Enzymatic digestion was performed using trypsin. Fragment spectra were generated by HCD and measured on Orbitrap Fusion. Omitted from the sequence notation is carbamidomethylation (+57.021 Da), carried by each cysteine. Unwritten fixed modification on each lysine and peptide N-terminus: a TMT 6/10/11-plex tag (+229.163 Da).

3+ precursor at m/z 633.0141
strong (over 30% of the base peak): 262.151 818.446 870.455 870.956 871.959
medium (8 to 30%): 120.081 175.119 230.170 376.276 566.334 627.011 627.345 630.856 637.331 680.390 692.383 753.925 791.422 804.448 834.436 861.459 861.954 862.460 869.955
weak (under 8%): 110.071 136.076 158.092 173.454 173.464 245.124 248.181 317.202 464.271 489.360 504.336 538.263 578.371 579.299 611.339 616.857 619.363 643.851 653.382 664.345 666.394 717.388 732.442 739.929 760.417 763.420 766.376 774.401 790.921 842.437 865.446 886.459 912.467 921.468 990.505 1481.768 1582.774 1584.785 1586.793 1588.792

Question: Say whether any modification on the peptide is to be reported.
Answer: No, there is none to report.

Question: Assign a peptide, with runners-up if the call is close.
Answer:
  SFFYKEVFESR, probability 99%

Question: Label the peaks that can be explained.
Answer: y1 = 175.119, y2 = 262.151, y4 = 538.263, y5 = 637.331, y6 = 766.376, y8²⁺ = 643.851, y9²⁺ = 717.388, y10²⁺ = 790.921, b1 = 317.202, b2 = 464.271, b3 = 611.339, b4 = 774.401, b5²⁺ = 566.334, b6²⁺ = 630.856, b7²⁺ = 680.390, b8²⁺ = 753.925, b9²⁺ = 818.446, b10²⁺ = 861.954, y1-NH3 = 158.092, y2-NH3 = 245.124, precursor-H2O³⁺ = 627.011, precursor-NH3³⁺ = 627.345, immonium F = 120.081, immonium Y = 136.076, tag ion = 230.170, y10²⁺ 13C = 791.422, b10²⁺ 13C = 862.460